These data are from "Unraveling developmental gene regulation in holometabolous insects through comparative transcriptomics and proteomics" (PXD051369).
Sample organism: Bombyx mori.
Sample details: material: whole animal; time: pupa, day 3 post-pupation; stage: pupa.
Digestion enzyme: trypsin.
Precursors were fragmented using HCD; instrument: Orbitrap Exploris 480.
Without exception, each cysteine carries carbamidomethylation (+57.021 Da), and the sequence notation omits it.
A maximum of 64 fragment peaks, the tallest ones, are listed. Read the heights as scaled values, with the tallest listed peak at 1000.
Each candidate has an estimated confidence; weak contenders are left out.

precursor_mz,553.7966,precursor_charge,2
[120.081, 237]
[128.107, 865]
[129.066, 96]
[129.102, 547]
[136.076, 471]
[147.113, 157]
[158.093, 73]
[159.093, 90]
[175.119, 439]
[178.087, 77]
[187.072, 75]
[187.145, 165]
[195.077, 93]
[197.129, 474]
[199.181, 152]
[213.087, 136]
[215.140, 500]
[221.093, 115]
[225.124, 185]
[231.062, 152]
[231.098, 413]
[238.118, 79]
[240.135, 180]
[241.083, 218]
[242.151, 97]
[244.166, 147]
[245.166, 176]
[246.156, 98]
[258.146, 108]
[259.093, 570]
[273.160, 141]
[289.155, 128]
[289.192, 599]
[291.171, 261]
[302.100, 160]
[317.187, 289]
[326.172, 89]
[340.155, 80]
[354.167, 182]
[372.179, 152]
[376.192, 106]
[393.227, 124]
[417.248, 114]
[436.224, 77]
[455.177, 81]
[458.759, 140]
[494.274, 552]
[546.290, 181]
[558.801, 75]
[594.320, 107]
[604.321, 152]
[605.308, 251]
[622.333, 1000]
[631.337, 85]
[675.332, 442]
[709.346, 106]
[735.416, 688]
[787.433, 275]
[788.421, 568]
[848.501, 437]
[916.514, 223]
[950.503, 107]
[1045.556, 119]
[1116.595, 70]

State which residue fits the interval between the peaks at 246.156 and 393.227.
The peaks are 147.071 apart, matching phenylalanine (F) with residue mass 147.068.

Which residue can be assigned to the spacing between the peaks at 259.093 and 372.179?
The gap equals 113.086 and corresponds to leucine or isoleucine (L/I), which has a residue mass of 113.084.

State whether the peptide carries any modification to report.
No modifications to list.

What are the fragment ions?
175.119 [y1 +R] | 246.156 [y2 +A] | 393.227 [y3 +F] | 494.274 [y4 +T] | 622.333 [y5 +Q] | 735.416 [y6 +L] | 848.501 [y7 +L] | 259.093 [b2 +EE] | 372.179 [b3 +L] | 158.093 [y1-NH3] | 604.321 [y5-H2O] | 605.308 [y5-NH3] | 241.083 [b2-H2O] | 354.167 [b3-H2O] | 231.098 [a2] | 120.081 [Imm-F]

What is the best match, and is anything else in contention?
EELLQTFAR
Conf.: 0.99
Another precursor seems to contribute: ELDDAAEKIEELER (3+, m/z 553.94): 417.248 [y3] | 546.290 [y4] | 675.332 [y5] | 788.421 [y6] | 916.514 [y7] | 1045.556 [y8] | 1116.595 [y9]